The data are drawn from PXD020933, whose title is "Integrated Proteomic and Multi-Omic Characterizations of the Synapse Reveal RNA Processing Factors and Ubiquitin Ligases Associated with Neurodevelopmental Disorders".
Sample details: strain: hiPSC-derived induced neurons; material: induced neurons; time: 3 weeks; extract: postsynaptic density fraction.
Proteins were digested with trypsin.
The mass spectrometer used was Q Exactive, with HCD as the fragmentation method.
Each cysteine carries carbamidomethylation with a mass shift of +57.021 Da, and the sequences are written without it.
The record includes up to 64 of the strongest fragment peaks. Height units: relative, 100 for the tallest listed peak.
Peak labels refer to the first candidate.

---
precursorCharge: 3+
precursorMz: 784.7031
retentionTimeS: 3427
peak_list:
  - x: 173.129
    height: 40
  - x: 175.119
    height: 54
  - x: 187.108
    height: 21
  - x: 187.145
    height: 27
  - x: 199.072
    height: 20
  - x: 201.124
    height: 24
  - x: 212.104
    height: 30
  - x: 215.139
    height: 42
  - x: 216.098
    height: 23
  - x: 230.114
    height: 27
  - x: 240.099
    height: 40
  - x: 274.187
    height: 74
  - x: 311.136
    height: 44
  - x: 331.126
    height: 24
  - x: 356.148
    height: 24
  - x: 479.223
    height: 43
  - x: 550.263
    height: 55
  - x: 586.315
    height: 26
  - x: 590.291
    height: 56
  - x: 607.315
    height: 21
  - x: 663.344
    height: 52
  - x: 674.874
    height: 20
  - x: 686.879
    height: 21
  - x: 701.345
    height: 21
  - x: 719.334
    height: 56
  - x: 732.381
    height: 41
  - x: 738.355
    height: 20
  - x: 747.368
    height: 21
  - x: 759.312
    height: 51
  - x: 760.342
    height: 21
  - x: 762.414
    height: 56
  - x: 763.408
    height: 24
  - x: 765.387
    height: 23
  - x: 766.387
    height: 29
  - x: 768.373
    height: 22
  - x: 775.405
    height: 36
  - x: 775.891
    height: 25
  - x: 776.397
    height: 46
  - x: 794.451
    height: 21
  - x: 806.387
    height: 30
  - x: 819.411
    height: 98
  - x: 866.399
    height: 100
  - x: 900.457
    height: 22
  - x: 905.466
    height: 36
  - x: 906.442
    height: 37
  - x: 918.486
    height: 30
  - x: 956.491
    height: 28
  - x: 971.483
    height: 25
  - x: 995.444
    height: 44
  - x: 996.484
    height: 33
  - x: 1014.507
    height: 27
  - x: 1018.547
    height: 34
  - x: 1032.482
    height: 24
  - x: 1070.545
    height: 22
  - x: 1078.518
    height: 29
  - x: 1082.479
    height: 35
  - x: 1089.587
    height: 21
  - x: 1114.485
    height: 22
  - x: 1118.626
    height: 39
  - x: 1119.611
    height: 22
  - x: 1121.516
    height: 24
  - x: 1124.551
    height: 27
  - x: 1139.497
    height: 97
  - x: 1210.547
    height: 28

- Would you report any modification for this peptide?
  None.

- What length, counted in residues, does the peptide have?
  Residue count: 21.

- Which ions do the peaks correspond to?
  175.119 -> y1, 216.098 -> int. AGS, 230.114 -> a2, 240.099 -> b2-H2O, 274.187 -> y2, 311.136 -> b3-H2O, 331.126 -> int. SDQ, 590.291 -> y5, 607.315 -> b11++, 719.334 -> y6, 794.451 -> b7-H2O, 866.399 -> y7, 995.444 -> y8, 1014.507 -> b9, 1082.479 -> y9, 1124.551 -> b10-H2O, 1139.497 -> y10, 1210.547 -> y11

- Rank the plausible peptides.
  EQALKELSDQAGSEFENSDVR, firm

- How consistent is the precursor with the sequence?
  Compared with the calculated m/z (784.7032), the error amounts to -0.1 ppm.

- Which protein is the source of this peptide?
  Heat shock 70 kDa protein 12A (HSPA12A, O43301, Homo sapiens), residues 178 to 198.